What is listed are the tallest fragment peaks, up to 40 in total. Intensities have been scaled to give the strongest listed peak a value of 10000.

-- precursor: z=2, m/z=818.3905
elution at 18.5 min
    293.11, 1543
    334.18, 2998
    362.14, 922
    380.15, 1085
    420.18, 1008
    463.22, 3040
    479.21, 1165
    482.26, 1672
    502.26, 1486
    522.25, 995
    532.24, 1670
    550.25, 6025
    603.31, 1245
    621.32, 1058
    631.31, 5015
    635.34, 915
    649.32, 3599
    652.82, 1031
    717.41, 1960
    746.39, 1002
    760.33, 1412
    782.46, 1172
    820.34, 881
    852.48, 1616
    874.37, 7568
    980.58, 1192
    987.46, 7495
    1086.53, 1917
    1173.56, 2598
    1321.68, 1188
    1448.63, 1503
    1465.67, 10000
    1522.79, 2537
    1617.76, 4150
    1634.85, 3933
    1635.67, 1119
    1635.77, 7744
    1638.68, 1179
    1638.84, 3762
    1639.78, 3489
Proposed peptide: AVYESVLNMM[Oxidation]TYAK
ID confidence: low, 55%
Other contenders: AVYESVLNM[Oxidation]MTYAK - low, 45%
The peaks do not settle the modification site.
Species: Akkermansia muciniphila
Observed mass: 1634.766 Da
Annotated peaks for the leading candidate: 482.26 is y4, 760.33 is y6, 874.37 is y7, 987.46 is y8, 1086.53 is y9, 1173.56 is y10, 1465.67 is y12, 334.18 is b3, 463.22 is b4, 550.25 is b5, 649.32 is b6, 1448.63 is y12-NH3, 532.24 is b5-H2O, 631.31 is b6-H2O, 522.25 is a5, 621.32 is a6, 1635.77 is precursor, 479.21 is int VYES

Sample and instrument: organism=Akkermansia muciniphila ATCC BAA-835. Recorded for this sample: strain: ATCC BAA-835; treatment: monoculture; medium: BHI base medium; material: cell pellet; time: 24 h. The digesting enzyme was trypsin. Analysis was carried out on timsTOF Pro.